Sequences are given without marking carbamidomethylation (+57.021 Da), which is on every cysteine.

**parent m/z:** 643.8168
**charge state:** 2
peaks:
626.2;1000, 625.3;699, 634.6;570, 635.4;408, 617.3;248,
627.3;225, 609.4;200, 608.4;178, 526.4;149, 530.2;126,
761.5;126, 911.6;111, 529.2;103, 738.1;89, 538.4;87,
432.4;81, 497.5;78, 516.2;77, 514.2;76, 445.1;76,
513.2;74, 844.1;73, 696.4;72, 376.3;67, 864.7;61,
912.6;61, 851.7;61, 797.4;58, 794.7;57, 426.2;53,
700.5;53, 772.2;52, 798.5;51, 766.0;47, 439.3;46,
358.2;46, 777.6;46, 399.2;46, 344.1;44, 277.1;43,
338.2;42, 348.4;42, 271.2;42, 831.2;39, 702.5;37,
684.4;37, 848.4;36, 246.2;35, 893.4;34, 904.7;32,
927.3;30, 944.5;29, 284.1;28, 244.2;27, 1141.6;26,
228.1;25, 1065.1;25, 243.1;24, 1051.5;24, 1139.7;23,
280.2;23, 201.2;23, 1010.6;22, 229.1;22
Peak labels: 439.3 = y3 +YEK; 526.4 = y4 +S; 696.4 = y6 +GI; 797.4 = y7 +T; 911.6 = y8 +N; 1010.6 = y9 +V; 376.3 = b3 +(+27.99)-FTV; 761.5 = b7; 848.4 = b8 +S; 358.2 = b3-H2O; 348.4 = a3; 634.6 = parent-H2O++; 912.6 = y8 M+1
Call: (+27.99)-FTVNTGISYEK [55%]; else FT(+27.99)VNTGISYEK [30%]
The site of the modification is ambiguous.
Neutral mass: 1285.619 Da

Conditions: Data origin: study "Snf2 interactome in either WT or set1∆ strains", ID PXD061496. The specimen is from Saccharomyces cerevisiae. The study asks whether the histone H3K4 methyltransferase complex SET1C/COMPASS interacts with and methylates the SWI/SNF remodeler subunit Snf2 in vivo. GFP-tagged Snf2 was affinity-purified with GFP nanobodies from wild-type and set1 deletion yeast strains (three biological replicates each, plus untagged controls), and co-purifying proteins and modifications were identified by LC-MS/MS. Digested with trypsin. Source instrument: Orbitrap Fusion. Fragment m/z values are accurate only to about 0.5.